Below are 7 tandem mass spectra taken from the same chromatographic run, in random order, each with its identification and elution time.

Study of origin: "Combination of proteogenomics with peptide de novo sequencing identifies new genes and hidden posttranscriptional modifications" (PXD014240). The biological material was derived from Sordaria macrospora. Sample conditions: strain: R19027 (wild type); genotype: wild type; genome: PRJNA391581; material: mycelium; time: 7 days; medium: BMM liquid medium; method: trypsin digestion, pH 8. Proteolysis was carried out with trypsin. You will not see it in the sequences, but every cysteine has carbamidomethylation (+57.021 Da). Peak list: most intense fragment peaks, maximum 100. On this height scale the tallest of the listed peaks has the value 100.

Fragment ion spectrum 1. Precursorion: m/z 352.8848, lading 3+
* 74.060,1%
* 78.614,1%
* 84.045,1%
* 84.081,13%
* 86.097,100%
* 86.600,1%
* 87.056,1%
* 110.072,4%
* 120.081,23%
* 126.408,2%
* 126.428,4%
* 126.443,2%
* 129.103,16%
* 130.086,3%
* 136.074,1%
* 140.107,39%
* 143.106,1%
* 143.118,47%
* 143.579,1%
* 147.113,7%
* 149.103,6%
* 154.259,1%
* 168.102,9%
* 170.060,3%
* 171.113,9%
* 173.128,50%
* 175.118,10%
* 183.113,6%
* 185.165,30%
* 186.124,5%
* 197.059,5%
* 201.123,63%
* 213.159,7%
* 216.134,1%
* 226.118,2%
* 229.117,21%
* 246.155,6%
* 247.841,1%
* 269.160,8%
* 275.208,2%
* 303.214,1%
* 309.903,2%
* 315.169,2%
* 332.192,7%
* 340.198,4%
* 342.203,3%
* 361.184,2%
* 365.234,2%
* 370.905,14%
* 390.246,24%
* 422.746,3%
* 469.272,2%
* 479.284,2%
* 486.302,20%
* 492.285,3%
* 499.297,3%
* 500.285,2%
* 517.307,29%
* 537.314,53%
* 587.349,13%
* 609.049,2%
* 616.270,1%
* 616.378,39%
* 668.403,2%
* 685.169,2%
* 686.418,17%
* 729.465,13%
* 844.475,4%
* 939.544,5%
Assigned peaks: [(147.113, "y1 +K"), (74.060, "y1^2+"), (332.192, "y3 +GQ"), (517.307, "y5 +GK"), (616.378, "y6 +V"), (729.465, "y7 +I"), (365.234, "y7^2+"), (844.475, "y8 +D"), (422.746, "y8^2+"), (479.284, "y9^2+ +L"), (213.159, "b2 +VL"), (129.103, "y1-H2O"), (130.086, "y1-NH3"), (315.169, "y3-NH3"), (500.285, "y5-NH3"), (939.544, "y9-H2O"), (185.165, "a2"), (342.203, "internal LDI"), (84.045, "Q-NH3 immonium"), (84.081, "K-NH3 immonium"), (86.097, "L/I immonium")]
Suggested sequence: VLDIVGKGQK [0.99]
Recorded at 16.1 min

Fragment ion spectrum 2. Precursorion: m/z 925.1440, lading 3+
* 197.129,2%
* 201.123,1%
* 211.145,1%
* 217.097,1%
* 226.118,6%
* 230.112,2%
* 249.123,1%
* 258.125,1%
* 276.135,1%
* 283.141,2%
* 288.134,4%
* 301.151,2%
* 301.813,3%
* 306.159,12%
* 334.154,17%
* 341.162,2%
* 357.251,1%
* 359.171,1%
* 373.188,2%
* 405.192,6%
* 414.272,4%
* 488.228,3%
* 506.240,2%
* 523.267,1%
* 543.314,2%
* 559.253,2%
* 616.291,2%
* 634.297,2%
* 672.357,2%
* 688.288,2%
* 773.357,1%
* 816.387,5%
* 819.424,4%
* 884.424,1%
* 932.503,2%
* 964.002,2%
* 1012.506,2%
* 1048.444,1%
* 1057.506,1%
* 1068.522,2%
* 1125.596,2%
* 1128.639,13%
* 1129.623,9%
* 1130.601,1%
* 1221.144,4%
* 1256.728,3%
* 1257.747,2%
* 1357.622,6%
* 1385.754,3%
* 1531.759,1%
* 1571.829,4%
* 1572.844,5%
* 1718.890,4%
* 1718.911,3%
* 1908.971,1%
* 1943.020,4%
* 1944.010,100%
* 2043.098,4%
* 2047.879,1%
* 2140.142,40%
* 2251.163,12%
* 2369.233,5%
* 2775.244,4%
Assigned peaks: [(357.251, "y3 +PLK"), (414.272, "y4 +G"), (543.314, "y5 +E"), (672.357, "y6 +E"), (819.424, "y7 +F"), (932.503, "y8 +I"), (1128.639, "y10 +PV"), (1256.728, "y11 +K"), (1385.754, "y12 +E"), (1571.829, "y14 +GE"), (1718.890, "y15 +F"), (1944.010, "y17 +PQ"), (2043.098, "y18 +V"), (2140.142, "y19 +P"), (2369.233, "y21 +TQ"), (334.154, "b2 +FW"), (405.192, "b3 +A"), (506.240, "b4 +T"), (634.297, "b5 +Q"), (964.002, "y17-NH3^2+"), (2251.163, "y20-NH3"), (1125.596, "y20-H2O^2+"), (488.228, "b4-H2O"), (616.291, "b5-H2O"), (306.159, "a2"), (197.129, "internal PV"), (211.145, "internal PL"), (226.118, "internal QP"), (230.112, "internal TQ"), (258.125, "internal WA"), (276.135, "internal QF"), (283.141, "internal ATQ-H2O"), (301.151, "internal ATQ"), (341.162, "internal WAT-H2O"), (359.171, "internal WAT"), (373.188, "internal PQF"), (559.253, "internal PQFGE"), (688.288, "internal PQFGEE"), (1572.844, "y14 M+1")]
Suggested sequence: FWATQPVPQFGEEKPVIFEEGPLK [0.99]
Recorded at 81.5 min

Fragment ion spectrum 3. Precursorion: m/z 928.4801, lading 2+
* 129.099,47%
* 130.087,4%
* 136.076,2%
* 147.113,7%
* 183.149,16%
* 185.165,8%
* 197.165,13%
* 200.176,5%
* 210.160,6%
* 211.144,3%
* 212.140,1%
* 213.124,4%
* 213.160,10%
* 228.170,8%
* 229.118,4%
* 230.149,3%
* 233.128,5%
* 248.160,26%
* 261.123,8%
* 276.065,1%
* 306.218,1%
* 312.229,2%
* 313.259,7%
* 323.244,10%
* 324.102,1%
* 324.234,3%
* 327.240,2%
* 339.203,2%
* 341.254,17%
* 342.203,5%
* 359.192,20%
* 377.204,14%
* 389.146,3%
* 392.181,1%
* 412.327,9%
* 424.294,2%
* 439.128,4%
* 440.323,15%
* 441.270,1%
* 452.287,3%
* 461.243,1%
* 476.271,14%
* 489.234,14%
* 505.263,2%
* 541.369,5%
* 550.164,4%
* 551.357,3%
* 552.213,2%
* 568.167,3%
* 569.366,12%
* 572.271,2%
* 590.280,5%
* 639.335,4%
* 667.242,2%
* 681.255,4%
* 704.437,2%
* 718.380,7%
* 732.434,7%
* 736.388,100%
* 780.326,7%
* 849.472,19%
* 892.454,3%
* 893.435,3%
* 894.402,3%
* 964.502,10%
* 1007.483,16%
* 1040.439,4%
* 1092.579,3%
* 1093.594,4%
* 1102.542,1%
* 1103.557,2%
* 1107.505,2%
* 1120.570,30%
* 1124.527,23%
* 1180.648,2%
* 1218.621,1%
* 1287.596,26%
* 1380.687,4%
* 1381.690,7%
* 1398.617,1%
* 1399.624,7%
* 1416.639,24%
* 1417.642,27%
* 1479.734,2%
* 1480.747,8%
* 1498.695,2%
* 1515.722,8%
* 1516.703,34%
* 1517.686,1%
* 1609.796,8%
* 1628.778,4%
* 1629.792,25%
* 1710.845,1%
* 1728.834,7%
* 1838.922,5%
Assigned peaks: [(147.113, "y1 +K"), (248.160, "y2 +T"), (377.204, "y3 +E"), (476.271, "y4 +V"), (639.335, "y5 +Y"), (736.388, "y6 +P"), (849.472, "y7 +I"), (964.502, "y8 +D"), (1124.527, "y9 +C"), (1287.596, "y10 +Y"), (1416.639, "y11 +E"), (1628.778, "y13 +IV"), (228.170, "b2 +KV"), (341.254, "b3 +I"), (440.323, "b4 +V"), (569.366, "b5 +E"), (732.434, "b6 +Y"), (892.454, "b7 +C"), (1007.483, "b8 +D"), (1120.570, "b9 +I"), (1380.687, "b11 +PY"), (130.087, "y1-NH3"), (230.149, "y2-H2O"), (359.192, "y3-H2O"), (718.380, "y6-H2O"), (1107.505, "y9-NH3"), (1398.617, "y11-H2O"), (1710.845, "y14-NH3"), (210.160, "b2-H2O"), (211.144, "b2-NH3"), (323.244, "b3-H2O"), (551.357, "b5-H2O"), (200.176, "a2"), (313.259, "a3"), (412.327, "a4"), (541.369, "a5"), (704.437, "a6"), (1092.579, "a9"), (185.165, "internal VI-CO"), (213.160, "internal VI"), (229.118, "internal VE"), (233.128, "internal PY-CO"), (261.123, "internal PY"), (276.065, "internal CD"), (312.229, "internal VIV"), (324.102, "internal YC"), (342.203, "internal IVE"), (389.146, "internal CDI"), (392.181, "internal VEY"), (439.128, "internal YCD"), (441.270, "internal VIVE"), (489.234, "internal DIPY"), (505.263, "internal IVEY"), (552.213, "internal VEYC"), (568.167, "internal EYCD"), (590.280, "internal PYVET"), (136.076, "Y immonium"), (1417.642, "y11 M+1")]
Suggested sequence: KVIVEYCDIPYVETK [0.99]
Recorded at 51.9 min

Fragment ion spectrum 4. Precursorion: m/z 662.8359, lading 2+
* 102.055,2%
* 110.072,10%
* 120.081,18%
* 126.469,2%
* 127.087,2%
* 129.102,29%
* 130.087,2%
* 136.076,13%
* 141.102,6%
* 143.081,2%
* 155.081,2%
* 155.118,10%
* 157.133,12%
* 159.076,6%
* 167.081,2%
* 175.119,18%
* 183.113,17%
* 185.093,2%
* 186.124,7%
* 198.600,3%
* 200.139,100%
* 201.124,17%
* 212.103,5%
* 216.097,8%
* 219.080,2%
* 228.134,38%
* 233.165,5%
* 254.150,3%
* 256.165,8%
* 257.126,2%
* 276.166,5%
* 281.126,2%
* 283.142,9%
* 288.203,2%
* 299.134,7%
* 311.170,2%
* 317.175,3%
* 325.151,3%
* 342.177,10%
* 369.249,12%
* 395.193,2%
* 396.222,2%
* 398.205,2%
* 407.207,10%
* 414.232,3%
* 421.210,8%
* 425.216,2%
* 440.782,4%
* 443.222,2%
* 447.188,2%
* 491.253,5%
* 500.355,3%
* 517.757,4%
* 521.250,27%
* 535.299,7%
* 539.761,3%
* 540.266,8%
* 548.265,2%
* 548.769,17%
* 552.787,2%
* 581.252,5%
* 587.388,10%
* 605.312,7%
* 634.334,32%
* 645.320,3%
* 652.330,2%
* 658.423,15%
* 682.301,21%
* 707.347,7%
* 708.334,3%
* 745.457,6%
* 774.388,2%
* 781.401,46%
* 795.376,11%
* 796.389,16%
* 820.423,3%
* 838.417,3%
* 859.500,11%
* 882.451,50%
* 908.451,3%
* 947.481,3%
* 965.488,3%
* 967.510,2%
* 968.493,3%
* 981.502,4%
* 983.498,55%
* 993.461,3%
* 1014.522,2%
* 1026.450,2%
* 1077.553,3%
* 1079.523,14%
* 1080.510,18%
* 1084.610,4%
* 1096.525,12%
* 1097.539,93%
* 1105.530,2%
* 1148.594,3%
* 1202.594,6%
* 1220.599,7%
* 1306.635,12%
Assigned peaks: [(175.119, "y1 +R"), (276.166, "y2 +T"), (407.207, "y3 +M"), (521.250, "y4 +N"), (634.334, "y5 +L"), (781.401, "y6 +F"), (882.451, "y7 +T"), (983.498, "y8 +T"), (1097.539, "y9 +N"), (228.134, "b2 +NL"), (342.177, "b3 +N"), (443.222, "b4 +T"), (965.488, "y8-H2O"), (1079.523, "y9-H2O"), (1080.510, "y9-NH3"), (540.266, "y9-H2O^2+"), (325.151, "b3-NH3"), (425.216, "b4-H2O"), (200.139, "a2"), (216.097, "internal NT"), (120.081, "F immonium")]
Suggested sequence: NLNTTFLNMTR [0.99]
Likely interfering peptide: ALAANPNSVAAM(ox)NSASLVLR, charge 3, m/z 662.69; its peaks: b3 256.165, y2 288.203, y4 500.355, y5 587.388, y6 658.423, y7 745.457, y8 859.500
Recorded at 55.4 min

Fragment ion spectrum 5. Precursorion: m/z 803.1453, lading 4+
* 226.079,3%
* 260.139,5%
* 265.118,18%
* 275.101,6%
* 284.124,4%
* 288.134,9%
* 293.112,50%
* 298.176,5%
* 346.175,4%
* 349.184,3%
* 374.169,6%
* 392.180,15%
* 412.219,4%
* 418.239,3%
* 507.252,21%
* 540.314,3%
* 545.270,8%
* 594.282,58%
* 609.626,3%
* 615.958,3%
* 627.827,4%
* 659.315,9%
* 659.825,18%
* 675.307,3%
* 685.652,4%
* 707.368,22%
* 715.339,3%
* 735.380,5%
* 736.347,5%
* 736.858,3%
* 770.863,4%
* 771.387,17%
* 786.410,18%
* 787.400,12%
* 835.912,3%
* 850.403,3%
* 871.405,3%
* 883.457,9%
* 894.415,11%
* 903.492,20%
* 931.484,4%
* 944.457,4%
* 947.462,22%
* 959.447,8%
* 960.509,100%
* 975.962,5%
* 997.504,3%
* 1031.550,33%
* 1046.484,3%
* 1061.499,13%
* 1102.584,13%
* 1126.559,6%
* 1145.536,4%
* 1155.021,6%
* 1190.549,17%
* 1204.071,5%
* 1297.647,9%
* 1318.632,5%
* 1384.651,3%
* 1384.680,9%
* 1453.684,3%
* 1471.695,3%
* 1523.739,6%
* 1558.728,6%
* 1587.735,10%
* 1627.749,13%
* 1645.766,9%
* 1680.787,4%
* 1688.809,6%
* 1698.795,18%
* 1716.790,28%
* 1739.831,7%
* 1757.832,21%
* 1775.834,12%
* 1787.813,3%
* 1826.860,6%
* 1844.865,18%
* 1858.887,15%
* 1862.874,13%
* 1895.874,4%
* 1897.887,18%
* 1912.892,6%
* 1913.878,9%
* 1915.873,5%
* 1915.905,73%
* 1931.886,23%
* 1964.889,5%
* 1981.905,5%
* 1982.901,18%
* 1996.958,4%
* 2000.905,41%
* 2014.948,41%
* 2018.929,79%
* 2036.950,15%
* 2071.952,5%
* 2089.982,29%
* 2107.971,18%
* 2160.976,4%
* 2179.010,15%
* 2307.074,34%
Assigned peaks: [(349.184, "y3 +SSR"), (507.252, "y5 +GT"), (594.282, "y6 +S"), (707.368, "y7 +L"), (903.492, "y9 +VP"), (960.509, "y10 +G"), (1031.550, "y11 +A"), (1102.584, "y12 +A"), (293.112, "b2 +EY"), (392.180, "b3 +V"), (931.484, "b8"), (1688.809, "b15"), (1775.834, "b16 +S"), (1862.874, "b17 +S"), (2036.950, "b19 +SS"), (2107.971, "b20 +A"), (2179.010, "b21 +A"), (2307.074, "b23 +AG"), (786.410, "y8-H2O"), (787.400, "y8-NH3"), (275.101, "b2-H2O"), (374.169, "b3-H2O"), (835.912, "b15-H2O^2+"), (1757.832, "b16-H2O"), (1844.865, "b17-H2O"), (1931.886, "b18-H2O"), (2018.929, "b19-H2O"), (2089.982, "b20-H2O"), (1145.536, "b23-NH3^2+"), (265.118, "a2"), (284.124, "internal PGE"), (298.176, "internal PLS"), (412.219, "internal PGEK"), (540.314, "internal PGEKK")]
Suggested sequence: EYVPGEKKPQQETSSSSSSAAAGVPLSGTSSR [0.99]
Likely interfering peptide: TWKENPDM(ox)AVATAR, charge 2, m/z 803.39; its peaks: b2 288.134, y4 418.239, b4 545.270, b5 659.315, y7 735.380, y8 850.403, y9 947.462, y10 1061.499, y11 1190.549, y12 1318.632
Recorded at 27.2 min

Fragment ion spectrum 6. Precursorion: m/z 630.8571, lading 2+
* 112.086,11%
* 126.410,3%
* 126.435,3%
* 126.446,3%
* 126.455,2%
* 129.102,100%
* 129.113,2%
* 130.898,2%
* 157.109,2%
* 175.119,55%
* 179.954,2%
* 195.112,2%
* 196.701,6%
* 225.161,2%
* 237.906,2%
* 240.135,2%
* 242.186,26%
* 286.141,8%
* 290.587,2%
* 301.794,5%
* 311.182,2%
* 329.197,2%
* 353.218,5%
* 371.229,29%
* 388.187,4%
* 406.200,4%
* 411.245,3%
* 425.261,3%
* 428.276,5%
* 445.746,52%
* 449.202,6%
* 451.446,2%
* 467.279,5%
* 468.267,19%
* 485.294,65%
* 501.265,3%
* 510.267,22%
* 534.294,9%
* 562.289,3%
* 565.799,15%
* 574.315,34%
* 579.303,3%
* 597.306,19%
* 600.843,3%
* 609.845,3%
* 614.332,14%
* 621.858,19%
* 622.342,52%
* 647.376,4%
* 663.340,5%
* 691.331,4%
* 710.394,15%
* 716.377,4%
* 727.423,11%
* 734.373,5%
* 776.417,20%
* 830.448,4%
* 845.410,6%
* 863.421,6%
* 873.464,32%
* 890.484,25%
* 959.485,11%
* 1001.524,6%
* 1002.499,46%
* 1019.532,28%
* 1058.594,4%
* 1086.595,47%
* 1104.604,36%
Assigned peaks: [(175.119, "y1 +R"), (428.276, "y3 +PR"), (485.294, "y4 +G"), (614.332, "y5 +E"), (727.423, "y6 +L"), (890.484, "y7 +Y"), (445.746, "y7^2+"), (1019.532, "y8 +E"), (510.267, "y8^2+"), (574.315, "y9^2+ +K"), (242.186, "b2 +LK"), (371.229, "b3 +E"), (534.294, "b4 +Y"), (647.376, "b5 +L"), (776.417, "b6 +E"), (1086.595, "b9 +GPR"), (157.109, "y1-H2O"), (411.245, "y3-NH3"), (468.267, "y4-NH3"), (597.306, "y5-NH3"), (710.394, "y6-NH3"), (873.464, "y7-NH3"), (1001.524, "y8-H2O"), (1002.499, "y8-NH3"), (501.265, "y8-H2O^2+"), (565.799, "y9-NH3^2+"), (225.161, "b2-NH3"), (353.218, "b3-H2O"), (1058.594, "a9"), (621.858, "parent-H2O^2+"), (622.342, "parent-NH3^2+"), (311.182, "internal GPR"), (388.187, "internal EYL-H2O"), (406.200, "internal EYL"), (112.086, "R-NH3 immonium"), (129.113, "R immonium")]
Suggested sequence: LKEYLEGPRR [0.99]
Recorded at 10.5 min

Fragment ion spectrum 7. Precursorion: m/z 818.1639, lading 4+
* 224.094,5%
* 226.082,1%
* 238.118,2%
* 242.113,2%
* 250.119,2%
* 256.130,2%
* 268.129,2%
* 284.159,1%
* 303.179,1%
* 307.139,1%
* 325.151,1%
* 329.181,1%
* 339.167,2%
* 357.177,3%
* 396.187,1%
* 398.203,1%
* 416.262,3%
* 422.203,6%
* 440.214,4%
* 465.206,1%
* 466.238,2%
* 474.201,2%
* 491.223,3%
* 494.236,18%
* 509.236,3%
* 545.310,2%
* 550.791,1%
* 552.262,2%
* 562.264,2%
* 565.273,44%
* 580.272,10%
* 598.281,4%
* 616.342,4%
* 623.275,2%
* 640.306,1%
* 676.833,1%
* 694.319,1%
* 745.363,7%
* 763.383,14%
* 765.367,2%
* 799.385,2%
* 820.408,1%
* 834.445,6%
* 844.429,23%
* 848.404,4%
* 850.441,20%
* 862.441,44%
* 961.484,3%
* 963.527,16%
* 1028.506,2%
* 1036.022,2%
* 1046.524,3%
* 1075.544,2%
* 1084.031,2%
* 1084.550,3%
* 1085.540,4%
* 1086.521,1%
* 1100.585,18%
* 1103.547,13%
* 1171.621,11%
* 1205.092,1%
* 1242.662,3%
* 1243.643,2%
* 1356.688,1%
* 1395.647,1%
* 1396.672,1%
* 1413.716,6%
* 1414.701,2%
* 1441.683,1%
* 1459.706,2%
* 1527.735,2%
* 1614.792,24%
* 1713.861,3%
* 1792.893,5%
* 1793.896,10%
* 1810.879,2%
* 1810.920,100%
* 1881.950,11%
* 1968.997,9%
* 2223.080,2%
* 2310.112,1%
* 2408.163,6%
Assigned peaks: [(303.179, "y2 +QR"), (416.262, "y3 +L"), (545.310, "y4 +E"), (616.342, "y5 +A"), (850.441, "y7 +SF"), (963.527, "y8 +L"), (1100.585, "y9 +H"), (550.791, "y9^2+"), (1171.621, "y10 +A"), (1242.662, "y11 +A"), (1356.688, "y12 +N"), (1413.716, "y13 +G"), (1614.792, "y15 +SN"), (1713.861, "y16 +V"), (1810.920, "y17 +P"), (1881.950, "y18 +A"), (1968.997, "y19 +S"), (1084.031, "y21^2+ +PT"), (2408.163, "y24 +PSG"), (357.177, "b3 +(ac)-SNL"), (494.236, "b4 +H"), (565.273, "b5 +A"), (763.383, "b7 +PT"), (862.441, "b8 +V"), (1046.524, "b10 +PS"), (1103.547, "b11 +G"), (1459.706, "b15"), (1085.540, "b23^2+"), (799.385, "y15-NH3^2+"), (1792.893, "y17-H2O"), (1793.896, "y17-NH3"), (1075.544, "y21-NH3^2+"), (226.082, "b2-H2O"), (339.167, "b3-H2O"), (745.363, "b7-H2O"), (844.429, "b8-H2O"), (1028.506, "b10-H2O"), (1086.521, "b11-NH3"), (1441.683, "b15-H2O"), (329.181, "a3"), (466.238, "a4"), (834.445, "a8"), (238.118, "internal GPT-H2O"), (242.113, "internal PSG"), (256.130, "internal GPT"), (284.159, "internal VPS"), (398.203, "internal PVSN"), (440.214, "internal PSGPT")]
Suggested sequence: (ac)-SNLHAPTVPSGPTSAPVSNGNAAHLSFAELQR [0.99]
Recorded at 63.5 min